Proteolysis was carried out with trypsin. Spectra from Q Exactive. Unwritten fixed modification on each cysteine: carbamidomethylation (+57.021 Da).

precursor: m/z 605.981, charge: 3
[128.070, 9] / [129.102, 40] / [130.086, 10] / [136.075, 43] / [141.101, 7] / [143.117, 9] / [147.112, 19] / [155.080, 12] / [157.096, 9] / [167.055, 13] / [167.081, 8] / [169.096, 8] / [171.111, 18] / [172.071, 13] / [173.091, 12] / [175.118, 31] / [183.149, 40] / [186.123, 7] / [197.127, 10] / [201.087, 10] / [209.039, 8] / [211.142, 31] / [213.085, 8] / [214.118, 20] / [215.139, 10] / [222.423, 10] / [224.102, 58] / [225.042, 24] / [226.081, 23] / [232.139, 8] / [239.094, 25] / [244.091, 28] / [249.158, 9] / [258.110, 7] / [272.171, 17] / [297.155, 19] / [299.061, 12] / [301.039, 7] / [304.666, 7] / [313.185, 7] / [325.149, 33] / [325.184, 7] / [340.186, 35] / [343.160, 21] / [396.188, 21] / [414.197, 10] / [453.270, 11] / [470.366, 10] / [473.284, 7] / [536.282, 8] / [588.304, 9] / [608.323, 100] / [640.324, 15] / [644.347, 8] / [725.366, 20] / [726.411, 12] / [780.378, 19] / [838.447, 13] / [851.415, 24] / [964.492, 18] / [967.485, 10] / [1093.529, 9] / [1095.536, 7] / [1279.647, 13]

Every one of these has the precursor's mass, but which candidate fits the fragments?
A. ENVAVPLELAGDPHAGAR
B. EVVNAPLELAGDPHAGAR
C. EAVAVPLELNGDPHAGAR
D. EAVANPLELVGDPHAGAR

Answer: A
Count the b and y ions that match: 10 for A, 7 for B, 5 for C and 5 for D.

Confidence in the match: confident
Peak labels: [(175.118, "y1+"), (226.081, "b2-H2O+"), (244.091, "b2+"), (304.666, "y6++"), (325.149, "b3-H2O+"), (340.186, "internal PLE"), (343.160, "b3+"), (396.188, "b4-H2O+"), (414.197, "b4+"), (453.270, "internal PLEL"), (608.323, "y6+"), (780.378, "y8+"), (851.415, "y9+"), (964.492, "y10+"), (1093.529, "y11+")]